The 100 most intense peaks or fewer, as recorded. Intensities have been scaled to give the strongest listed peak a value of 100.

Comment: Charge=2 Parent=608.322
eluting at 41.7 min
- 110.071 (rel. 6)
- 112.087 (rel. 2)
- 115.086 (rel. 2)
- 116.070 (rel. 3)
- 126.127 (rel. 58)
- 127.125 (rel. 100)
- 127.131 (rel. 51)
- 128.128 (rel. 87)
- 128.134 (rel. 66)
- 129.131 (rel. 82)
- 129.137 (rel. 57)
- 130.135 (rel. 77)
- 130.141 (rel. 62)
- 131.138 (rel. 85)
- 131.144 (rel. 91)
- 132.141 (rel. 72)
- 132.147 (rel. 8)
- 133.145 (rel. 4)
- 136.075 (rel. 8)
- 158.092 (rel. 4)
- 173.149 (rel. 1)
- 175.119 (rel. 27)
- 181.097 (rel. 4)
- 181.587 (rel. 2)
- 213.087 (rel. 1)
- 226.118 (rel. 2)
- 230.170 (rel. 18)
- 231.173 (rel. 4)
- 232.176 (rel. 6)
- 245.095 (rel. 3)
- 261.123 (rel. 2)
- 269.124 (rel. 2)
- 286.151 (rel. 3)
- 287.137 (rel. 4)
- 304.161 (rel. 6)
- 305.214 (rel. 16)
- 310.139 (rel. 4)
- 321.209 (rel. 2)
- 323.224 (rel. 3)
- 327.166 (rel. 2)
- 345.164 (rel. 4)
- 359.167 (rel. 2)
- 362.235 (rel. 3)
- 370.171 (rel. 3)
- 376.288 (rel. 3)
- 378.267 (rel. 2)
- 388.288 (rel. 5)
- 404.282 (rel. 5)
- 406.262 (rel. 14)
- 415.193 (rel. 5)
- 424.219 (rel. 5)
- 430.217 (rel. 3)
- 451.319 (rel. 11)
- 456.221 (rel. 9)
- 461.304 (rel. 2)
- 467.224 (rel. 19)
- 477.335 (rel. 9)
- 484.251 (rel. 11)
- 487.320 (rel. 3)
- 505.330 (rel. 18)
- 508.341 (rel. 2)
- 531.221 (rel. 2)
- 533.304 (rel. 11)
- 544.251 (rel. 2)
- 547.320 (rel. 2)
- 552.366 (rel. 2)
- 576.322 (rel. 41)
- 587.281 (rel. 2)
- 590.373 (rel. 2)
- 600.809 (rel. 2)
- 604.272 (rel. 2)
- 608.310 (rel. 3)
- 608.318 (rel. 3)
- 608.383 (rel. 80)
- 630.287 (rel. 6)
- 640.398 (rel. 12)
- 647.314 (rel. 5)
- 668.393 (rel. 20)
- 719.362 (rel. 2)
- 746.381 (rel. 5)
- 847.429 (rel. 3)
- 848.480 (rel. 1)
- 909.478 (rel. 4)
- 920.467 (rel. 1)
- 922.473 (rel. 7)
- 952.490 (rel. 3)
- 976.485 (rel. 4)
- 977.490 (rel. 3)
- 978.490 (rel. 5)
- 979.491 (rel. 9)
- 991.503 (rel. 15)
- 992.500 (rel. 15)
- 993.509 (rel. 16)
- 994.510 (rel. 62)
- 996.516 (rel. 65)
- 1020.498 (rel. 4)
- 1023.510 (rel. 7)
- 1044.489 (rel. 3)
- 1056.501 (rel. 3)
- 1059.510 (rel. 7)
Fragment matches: imm(R-NH3) (112.087); reporter (126.127); reporter (127.125); reporter (127.131); reporter (128.128); reporter (128.134); reporter (129.131); reporter (129.137); reporter (130.135); reporter (130.141); reporter (131.138); reporter (131.144); reporter (132.141); reporter (132.147); reporter (133.145); imm(Y) (136.075); y1-NH3 (158.092); y1 (175.119); y2-H2O (286.151); y2-NH3 (287.137); y2 (304.161); tag ion (305.214); a1 (378.267); b1 (406.262); a2 (477.335); y4-CH4SO (484.251); b2-H2O (487.320); b2 (505.330); y4-NH3 (531.221); precursor-CH4SO^2+ (576.322); precursor^2+ (608.318); a3 (640.398); y5-CH4SO (647.314); b3 (668.393); y6-CH4SO (746.381); b5-CH4SO (848.480); b6-H2O (1023.510)
Peptide candidates:
#1 [TMTpro]-TVYPM[Oxidation]ER [0.99]
Chemical formula: C47[13C]7H87N11[15N]2O16S | Theoretical neutral mass: 1214.6290 Da | Explained intensity: 70% | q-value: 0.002 | Precursor neutral mass: 1214.629 Da

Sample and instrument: Sample organism: Mus musculus. Sample conditions: material: chondrocytes; extract: total protein (unenriched); fraction: 10. Peptides were produced with trypsin as the protease. Recorded on Orbitrap Fusion Lumos.